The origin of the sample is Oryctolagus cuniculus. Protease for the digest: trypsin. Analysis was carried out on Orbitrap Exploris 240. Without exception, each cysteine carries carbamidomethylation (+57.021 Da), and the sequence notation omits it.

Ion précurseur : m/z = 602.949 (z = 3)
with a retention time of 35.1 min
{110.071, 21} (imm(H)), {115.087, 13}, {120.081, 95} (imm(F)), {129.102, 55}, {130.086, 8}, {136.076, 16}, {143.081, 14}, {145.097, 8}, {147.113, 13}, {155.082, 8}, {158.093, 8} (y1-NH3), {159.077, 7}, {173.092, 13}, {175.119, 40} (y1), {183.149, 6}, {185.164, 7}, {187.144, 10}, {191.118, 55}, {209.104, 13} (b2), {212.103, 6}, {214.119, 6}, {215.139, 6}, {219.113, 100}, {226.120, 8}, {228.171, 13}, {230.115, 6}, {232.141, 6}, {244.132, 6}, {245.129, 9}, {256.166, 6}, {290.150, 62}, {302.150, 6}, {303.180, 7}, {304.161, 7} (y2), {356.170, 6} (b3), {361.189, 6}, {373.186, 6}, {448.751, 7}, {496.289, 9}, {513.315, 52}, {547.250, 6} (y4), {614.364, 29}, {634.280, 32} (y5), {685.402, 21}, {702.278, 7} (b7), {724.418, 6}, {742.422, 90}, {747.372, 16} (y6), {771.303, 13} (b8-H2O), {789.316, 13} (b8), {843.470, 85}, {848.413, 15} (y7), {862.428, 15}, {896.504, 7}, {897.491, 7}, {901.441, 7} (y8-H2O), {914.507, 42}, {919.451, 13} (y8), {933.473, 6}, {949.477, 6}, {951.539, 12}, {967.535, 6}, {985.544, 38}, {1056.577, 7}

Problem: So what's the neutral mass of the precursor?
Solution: The value is 1805.825 Da, the product of (m/z − 1.00728) and 3.

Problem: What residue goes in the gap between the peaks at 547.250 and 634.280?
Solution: Observed difference: 87.030. Matching residue: serine (S). Residue mass: 87.032.

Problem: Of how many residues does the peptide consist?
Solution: Length: 17 residues.

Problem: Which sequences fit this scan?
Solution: AHFGSSDSVATLSNEER
Confidence: confident

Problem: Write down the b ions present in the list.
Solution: b2, b3, b7 and b8.